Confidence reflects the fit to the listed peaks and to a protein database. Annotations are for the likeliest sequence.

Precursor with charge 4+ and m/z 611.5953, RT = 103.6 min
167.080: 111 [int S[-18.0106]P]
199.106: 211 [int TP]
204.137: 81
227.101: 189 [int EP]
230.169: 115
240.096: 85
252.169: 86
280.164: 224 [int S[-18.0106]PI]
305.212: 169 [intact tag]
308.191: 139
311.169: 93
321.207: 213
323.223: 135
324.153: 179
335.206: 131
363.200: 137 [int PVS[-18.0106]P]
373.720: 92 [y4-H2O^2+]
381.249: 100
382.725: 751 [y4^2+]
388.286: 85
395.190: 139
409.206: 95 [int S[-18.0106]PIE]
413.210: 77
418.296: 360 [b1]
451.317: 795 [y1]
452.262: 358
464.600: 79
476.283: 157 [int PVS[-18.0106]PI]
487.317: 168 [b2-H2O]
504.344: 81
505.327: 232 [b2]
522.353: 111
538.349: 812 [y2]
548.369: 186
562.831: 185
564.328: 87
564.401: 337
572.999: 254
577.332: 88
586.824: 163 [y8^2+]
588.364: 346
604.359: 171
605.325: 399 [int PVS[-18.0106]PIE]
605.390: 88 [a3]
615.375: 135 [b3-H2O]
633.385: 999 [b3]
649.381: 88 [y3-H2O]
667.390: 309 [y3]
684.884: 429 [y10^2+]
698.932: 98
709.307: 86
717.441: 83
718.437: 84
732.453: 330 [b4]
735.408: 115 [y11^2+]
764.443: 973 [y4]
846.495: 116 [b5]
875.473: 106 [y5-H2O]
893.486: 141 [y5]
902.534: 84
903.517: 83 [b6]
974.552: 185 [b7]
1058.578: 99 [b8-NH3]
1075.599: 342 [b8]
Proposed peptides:
1. [+304.2071]-LSQVNGATPVS[-18.0106]PIEPESK[+304.2071]: probable, 85%
PTMs: a TMTpro tag on the N-terminus, dehydration on S11 and a TMTpro tag on K18
Formula: C96[13C]14H181N23[15N]4O34
Calculated monoisotopic mass: 2442.3615 Da
Error: -3.9 ppm
Matched intensity: 69%
Cleavages seen: 14 of 17
Precursor neutral mass: 2442.352 Da

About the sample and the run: Recorded for this sample: fraction: 1. Proteins were subjected to digestion with trypsin. Which fragmentation method? HCD.